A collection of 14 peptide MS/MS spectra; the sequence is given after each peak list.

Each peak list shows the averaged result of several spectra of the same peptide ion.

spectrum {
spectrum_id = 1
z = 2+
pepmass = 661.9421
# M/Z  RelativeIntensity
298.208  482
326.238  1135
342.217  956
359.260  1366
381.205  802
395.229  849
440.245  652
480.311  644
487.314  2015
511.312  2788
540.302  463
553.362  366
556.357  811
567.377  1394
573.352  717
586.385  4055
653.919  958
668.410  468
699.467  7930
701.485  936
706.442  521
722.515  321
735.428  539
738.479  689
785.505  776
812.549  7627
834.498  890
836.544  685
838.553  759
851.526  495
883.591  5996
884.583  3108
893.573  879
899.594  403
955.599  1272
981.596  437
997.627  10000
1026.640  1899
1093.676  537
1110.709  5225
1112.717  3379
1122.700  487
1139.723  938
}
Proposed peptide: VLLNAILVQIVK
Estimated confidence: 0.99
Other candidates: none found
Peak identities: y3 at 359.260; y4 at 487.314; y5 at 586.385; y6 at 699.467; y7 at 812.549; y8 at 883.591; y9 at 997.627; y10 at 1110.709; b3 at 326.238; b5 at 511.312; b8 at 836.544; y10-NH3 at 1093.676; int AIL at 298.208; y8 isotope at 884.583

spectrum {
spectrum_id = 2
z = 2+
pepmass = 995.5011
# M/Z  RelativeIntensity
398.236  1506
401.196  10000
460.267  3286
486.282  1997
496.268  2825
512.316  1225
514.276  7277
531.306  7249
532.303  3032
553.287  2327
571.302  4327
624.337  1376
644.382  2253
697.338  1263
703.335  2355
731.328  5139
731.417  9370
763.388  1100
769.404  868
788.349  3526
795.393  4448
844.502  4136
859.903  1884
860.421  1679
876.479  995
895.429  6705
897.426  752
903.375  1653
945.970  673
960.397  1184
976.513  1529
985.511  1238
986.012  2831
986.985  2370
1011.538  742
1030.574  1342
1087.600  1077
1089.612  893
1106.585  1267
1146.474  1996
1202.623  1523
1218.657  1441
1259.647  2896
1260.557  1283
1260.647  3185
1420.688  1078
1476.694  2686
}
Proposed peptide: TVAELGC(cam)GN(deam)GWISIALAEK
Estimated confidence: 0.99
Other candidates: none found
Peak identities: y4 at 460.267; y5 at 531.306; y6 at 644.382; y7 at 731.417; y8 at 844.502; y9 at 1030.574; y10 at 1087.600; y11 at 1202.623; y12 at 1259.647; y14 at 1476.694; y15^2+ at 795.393; y16^2+ at 859.903; y17^2+ at 895.429; b4 at 401.196; b5 at 514.276; b6 at 571.302; b7 at 731.328; b8 at 788.349; b9 at 903.375; b10 at 960.397; b11 at 1146.474; b5-H2O at 496.268; b6-H2O at 553.287; a5 at 486.282; a7 at 703.335; p-NH3^2+ at 986.985; y5 isotope at 532.303; y12 isotope at 1260.647

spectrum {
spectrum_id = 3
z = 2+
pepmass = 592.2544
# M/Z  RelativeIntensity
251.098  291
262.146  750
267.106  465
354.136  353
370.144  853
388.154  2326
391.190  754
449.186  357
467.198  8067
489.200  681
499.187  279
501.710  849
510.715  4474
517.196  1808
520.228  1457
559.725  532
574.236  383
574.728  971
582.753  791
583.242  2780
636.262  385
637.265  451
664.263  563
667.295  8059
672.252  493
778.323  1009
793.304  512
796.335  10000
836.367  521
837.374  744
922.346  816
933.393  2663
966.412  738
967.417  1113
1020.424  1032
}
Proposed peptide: YSHEFEESR
Estimated confidence: 0.99
Other candidates: none found
Peak identities: y2 at 262.146; y3 at 391.190; y4 at 520.228; y5 at 667.295; y6 at 796.335; y7 at 933.393; y7^2+ at 467.198; y8 at 1020.424; y8^2+ at 510.715; b2 at 251.098; b3 at 388.154; b4 at 517.196; b5 at 664.263; b6 at 793.304; b7 at 922.346; y6-H2O at 778.323; y8-H2O^2+ at 501.710; b3-H2O at 370.144; b4-H2O at 499.187; a4 at 489.200; a5 at 636.262; p-H2O^2+ at 583.242; int HE at 267.106; int SHE at 354.136

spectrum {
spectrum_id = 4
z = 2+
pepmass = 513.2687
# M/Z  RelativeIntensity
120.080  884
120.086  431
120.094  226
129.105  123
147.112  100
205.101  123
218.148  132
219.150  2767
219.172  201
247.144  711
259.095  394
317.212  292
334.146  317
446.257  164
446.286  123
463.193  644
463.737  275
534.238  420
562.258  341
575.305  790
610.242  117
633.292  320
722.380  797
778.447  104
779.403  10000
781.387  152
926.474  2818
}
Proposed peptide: VFGFEEVAK
Estimated confidence: 0.99
Other candidates: none found
Peak identities: y1 at 147.112; y2 at 218.148; y3 at 317.212; y4 at 446.257; y5 at 575.305; y6 at 722.380; y7 at 779.403; y8 at 926.474; y8^2+ at 463.737; b2 at 247.144; y1-H2O at 129.105; b5-H2O at 562.258; a2 at 219.150; int FG at 205.101; int EE at 259.095; int GFE at 334.146; Imm-F at 120.080

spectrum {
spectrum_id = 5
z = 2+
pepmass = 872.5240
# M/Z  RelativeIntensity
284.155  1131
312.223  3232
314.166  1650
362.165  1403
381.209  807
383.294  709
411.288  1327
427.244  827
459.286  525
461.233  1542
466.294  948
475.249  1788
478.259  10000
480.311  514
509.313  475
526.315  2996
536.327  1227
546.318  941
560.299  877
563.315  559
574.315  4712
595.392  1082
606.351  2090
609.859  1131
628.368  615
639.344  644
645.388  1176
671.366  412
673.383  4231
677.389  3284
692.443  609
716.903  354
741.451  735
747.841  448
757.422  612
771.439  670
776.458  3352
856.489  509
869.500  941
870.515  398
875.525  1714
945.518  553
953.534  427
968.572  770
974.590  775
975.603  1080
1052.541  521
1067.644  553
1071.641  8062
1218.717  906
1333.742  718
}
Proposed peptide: VLVVDFPVVVAKPPPPA
Estimated confidence: 0.99
Other candidates: none found
Peak identities: y3 at 284.155; y4 at 381.209; y5 at 478.259; y6 at 606.351; y7 at 677.389; y8 at 776.458; y9 at 875.525; y10 at 974.590; y11 at 1071.641; y11^2+ at 536.327; y12 at 1218.717; y12^2+ at 609.859; y13 at 1333.742; y14^2+ at 716.903; b3 at 312.223; b4 at 411.288; b5 at 526.315; b6 at 673.383; b8 at 869.500; b9 at 968.572; b10 at 1067.644; y15-H2O^2+ at 757.422; a4 at 383.294; a6 at 645.388; int VVD at 314.166; int VDF at 362.165; int LVVD at 427.244; int VVDF at 461.233; int PVVVA at 466.294; b8 isotope at 870.515

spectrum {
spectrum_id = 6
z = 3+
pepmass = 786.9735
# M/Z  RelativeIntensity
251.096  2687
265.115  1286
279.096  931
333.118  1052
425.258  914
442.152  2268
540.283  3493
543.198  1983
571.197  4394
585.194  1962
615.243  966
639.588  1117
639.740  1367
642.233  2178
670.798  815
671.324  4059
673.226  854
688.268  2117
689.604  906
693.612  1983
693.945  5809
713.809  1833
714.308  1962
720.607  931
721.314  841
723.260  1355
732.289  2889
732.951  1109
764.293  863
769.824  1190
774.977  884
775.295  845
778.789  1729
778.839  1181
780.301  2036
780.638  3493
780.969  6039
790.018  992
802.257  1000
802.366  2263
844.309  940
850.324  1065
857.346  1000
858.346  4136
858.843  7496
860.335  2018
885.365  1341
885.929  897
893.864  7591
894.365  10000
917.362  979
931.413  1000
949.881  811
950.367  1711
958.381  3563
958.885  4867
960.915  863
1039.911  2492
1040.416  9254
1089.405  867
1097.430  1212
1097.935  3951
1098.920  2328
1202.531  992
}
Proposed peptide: YDYEAC(cam)ESHSAN(deam)Q(deam)MMDHLR
Estimated confidence: 0.99
Other candidates: none found
Peak identities: y3 at 425.258; y4 at 540.283; y5 at 671.324; y6 at 802.366; y7 at 931.413; b2 at 279.096; b3 at 442.152; b4 at 571.197; b5 at 642.233; b6 at 802.257; y14-H2O^2+ at 850.324; y16-H2O^2+ at 950.367; y18-H2O^2+ at 1089.405; a2 at 251.096; a4 at 543.198; p-H2O^3+ at 780.969

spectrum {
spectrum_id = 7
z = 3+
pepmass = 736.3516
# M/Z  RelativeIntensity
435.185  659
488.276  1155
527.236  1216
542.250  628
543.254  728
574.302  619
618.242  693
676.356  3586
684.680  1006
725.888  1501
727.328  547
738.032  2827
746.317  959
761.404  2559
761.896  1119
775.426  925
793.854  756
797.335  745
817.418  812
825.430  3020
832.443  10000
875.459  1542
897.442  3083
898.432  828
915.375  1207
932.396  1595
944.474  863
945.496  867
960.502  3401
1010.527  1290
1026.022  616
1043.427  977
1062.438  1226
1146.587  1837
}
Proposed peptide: VSQTESNWEWQGVSTPFPK
Estimated confidence: 0.90
Other candidates: none found
Peak identities: y4 at 488.276; y6 at 676.356; y7 at 775.426; y8 at 832.443; y9 at 960.502; y10 at 1146.587; b7 at 746.317; b8 at 932.396; b5-H2O at 527.236; b8-NH3 at 915.375; b9-H2O at 1043.427

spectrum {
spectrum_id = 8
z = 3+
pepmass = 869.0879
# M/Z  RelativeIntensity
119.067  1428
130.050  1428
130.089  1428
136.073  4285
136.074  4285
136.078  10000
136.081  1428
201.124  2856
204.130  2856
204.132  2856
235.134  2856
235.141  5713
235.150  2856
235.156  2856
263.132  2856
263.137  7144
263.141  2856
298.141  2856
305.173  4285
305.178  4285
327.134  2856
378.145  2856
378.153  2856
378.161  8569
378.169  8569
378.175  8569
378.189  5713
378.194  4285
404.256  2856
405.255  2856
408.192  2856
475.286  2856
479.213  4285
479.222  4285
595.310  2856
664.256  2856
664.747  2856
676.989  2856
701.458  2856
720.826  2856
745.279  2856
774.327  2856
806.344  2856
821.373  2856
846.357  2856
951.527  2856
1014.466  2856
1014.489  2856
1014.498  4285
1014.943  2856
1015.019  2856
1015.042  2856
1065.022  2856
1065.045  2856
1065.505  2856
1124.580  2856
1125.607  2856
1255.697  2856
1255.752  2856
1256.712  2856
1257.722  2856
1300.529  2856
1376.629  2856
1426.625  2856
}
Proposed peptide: VYDVTPFM(ox)DEHPGGDEVLLAVTGK
Estimated confidence: 0.90
Other candidates: none found
Peak identities: y2 at 204.132; y3 at 305.178; y4 at 404.256; y5 at 475.286; y7 at 701.458; y13 at 1255.697; y19^2+ at 1014.489; y20^2+ at 1065.022; b2 at 263.141; b3 at 378.169; y1-NH3 at 130.089; a2 at 235.141; int PGGD at 327.134; int YDVT at 479.213; Imm-Y at 136.074; y13 isotope at 1256.712; y13 2nd isotope at 1257.722

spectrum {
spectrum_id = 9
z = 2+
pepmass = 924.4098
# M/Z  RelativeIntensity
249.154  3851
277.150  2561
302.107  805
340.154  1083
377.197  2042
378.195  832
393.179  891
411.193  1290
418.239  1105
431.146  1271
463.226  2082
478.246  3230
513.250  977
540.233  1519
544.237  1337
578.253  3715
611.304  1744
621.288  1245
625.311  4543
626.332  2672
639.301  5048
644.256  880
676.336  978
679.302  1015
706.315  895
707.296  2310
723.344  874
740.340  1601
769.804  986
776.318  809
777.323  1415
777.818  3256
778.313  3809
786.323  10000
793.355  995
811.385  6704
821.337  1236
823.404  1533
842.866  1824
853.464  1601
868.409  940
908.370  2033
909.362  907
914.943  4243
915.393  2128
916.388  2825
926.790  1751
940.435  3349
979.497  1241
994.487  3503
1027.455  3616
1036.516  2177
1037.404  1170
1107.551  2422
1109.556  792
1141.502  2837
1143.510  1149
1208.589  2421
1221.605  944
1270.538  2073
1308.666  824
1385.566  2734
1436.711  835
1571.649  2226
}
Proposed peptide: YLWDENSEWFTETK
Estimated confidence: 0.99
Other candidates: none found
Peak identities: y3 at 377.197; y4 at 478.246; y5 at 625.311; y6 at 811.385; y7 at 940.435; y8 at 1027.455; y9 at 1141.502; y10 at 1270.538; y11 at 1385.566; y12 at 1571.649; y12^2+ at 786.323; y13^2+ at 842.866; b2 at 277.150; b3 at 463.226; b4 at 578.253; b5 at 707.296; b6 at 821.337; b7 at 908.370; b8 at 1037.404; y12-H2O^2+ at 777.323; y12-NH3^2+ at 777.818; a2 at 249.154; a5 at 679.302; p-H2O^2+ at 915.393; int WD at 302.107; int WDE at 431.146; int LWDE at 544.237; y3 isotope at 378.195; y12-NH3^2+ isotope at 778.313; b7 isotope at 909.362

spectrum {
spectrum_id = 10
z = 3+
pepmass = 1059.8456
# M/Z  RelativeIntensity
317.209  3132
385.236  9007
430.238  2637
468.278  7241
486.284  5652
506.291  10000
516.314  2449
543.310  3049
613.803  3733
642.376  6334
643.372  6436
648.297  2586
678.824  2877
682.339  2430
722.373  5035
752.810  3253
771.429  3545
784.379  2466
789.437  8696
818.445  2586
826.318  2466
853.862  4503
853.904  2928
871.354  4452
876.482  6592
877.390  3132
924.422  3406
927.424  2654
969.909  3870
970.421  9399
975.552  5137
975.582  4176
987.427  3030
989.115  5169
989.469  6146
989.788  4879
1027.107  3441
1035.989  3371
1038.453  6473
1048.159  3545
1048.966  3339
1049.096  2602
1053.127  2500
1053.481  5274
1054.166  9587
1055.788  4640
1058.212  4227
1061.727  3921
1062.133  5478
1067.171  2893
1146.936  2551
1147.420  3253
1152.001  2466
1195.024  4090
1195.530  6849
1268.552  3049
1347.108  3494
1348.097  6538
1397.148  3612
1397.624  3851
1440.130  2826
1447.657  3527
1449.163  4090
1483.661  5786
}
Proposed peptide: VLATTGVFSVQHPSPLGDDSSSASDSEPVYK
Estimated confidence: 0.90
Other candidates: none found
Peak identities: y4 at 506.291; y6 at 722.373; y8 at 924.422; y17^2+ at 877.390; y23^2+ at 1195.024; y24^2+ at 1268.552; y27^2+ at 1397.148; y28^2+ at 1447.657; y29^3+ at 989.115; b4 at 385.236; b5 at 486.284; b6 at 543.310; b7 at 642.376; b8 at 789.437; b9 at 876.482; b10 at 975.552; b5-H2O at 468.278; b8-H2O at 771.429; p-NH3^3+ at 1054.166; y23^2+ isotope at 1195.530

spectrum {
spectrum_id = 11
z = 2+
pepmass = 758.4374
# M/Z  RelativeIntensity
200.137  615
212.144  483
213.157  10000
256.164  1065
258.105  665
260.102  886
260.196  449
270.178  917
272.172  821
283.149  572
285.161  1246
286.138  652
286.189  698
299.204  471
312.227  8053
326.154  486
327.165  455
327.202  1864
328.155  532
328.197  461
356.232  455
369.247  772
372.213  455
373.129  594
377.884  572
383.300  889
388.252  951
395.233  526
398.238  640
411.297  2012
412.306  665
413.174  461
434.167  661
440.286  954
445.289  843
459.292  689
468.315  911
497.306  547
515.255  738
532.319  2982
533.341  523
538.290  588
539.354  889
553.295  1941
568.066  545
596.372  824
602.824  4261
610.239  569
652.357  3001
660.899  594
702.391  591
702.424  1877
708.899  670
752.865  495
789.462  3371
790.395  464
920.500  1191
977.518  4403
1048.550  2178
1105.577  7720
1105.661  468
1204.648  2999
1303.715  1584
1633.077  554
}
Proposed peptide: VIVVGAGMSGISAAKR
Estimated confidence: 0.99
Other candidates: none found
Peak identities: y4 at 445.289; y5 at 532.319; y7 at 702.424; y8 at 789.462; y8^2+ at 395.233; y9 at 920.500; y10 at 977.518; y11 at 1048.550; y12 at 1105.577; y12^2+ at 553.295; y13 at 1204.648; y13^2+ at 602.824; y14 at 1303.715; y14^2+ at 652.357; y15^2+ at 708.899; b2 at 213.157; b3 at 312.227; b4 at 411.297; b5 at 468.315; b6 at 539.354; b7 at 596.372; y2-NH3 at 286.189; a4 at 383.300; int AK at 200.137; int VVG at 256.164; int AGM at 260.102; int VVGA at 327.202; int IVVG at 369.247; b4 isotope at 412.306

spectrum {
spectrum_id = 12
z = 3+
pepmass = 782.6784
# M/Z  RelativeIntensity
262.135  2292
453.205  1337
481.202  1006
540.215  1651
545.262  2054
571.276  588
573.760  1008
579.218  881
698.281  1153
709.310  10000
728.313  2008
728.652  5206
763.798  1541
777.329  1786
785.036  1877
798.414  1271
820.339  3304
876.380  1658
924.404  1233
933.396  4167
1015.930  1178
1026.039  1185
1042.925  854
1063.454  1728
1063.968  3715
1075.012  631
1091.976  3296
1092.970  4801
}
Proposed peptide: YGPYNLIMHGWDEMVYDDK
Estimated confidence: 0.90
Other candidates: none found
Peak identities: y2 at 262.135; y4 at 540.215; y14^2+ at 876.380; y15^2+ at 933.396; y17^2+ at 1063.454; y17^3+ at 709.310; y18^2+ at 1091.976; y18^3+ at 728.313; b4 at 481.202; b9^2+ at 545.262; b10^2+ at 573.760; b17^2+ at 1042.925; y15-H2O^2+ at 924.404; a4 at 453.205; y17^2+ isotope at 1063.968

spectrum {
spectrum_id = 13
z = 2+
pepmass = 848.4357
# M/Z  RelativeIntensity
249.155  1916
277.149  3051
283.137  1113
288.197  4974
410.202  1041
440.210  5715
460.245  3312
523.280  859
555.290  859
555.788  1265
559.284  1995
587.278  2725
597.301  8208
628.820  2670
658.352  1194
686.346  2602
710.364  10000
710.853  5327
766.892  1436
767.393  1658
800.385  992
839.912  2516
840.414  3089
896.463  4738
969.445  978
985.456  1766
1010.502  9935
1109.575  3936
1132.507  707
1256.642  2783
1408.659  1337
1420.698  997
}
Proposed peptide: YLYFVNWLHGDIR
Estimated confidence: 0.99
Other candidates: none found
Peak identities: y2 at 288.197; y4 at 460.245; y5 at 597.301; y7 at 896.463; y8 at 1010.502; y9 at 1109.575; y9^2+ at 555.290; y10 at 1256.642; y10^2+ at 628.820; y12^2+ at 766.892; b2 at 277.149; b3 at 440.210; b4 at 587.278; b5 at 686.346; b6 at 800.385; b11 at 1408.659; b7-NH3 at 969.445; a2 at 249.155; a4 at 559.284; a5 at 658.352; p-NH3^2+ at 839.912; int YFV at 410.202; int LYFV at 523.280; y12^2+ isotope at 767.393; p-NH3^2+ isotope at 840.414

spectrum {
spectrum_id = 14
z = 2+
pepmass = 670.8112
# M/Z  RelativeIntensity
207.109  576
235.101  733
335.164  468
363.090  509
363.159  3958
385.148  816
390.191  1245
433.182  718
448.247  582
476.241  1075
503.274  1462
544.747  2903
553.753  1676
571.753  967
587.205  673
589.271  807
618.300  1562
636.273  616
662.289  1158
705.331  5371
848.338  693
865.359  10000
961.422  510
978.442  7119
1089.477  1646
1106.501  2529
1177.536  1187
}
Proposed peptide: YAQLC(cam)SDLNEK
Estimated confidence: 0.99
Other candidates: none found
Peak identities: y3 at 390.191; y4 at 503.274; y5 at 618.300; y6 at 705.331; y7 at 865.359; y7^2+ at 433.182; y8 at 978.442; y9 at 1106.501; y9^2+ at 553.753; y10 at 1177.536; y10^2+ at 589.271; b2 at 235.101; b3 at 363.159; b4 at 476.241; b5 at 636.273; y7-NH3 at 848.338; y8-NH3 at 961.422; y9-NH3 at 1089.477; y9-H2O^2+ at 544.747; a2 at 207.109; a3 at 335.164; a4 at 448.247; p-NH3^2+ at 662.289; int C(cam)SD at 363.090

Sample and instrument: The specimen is from Zea mays. The spectra were recorded with CID fragmentation.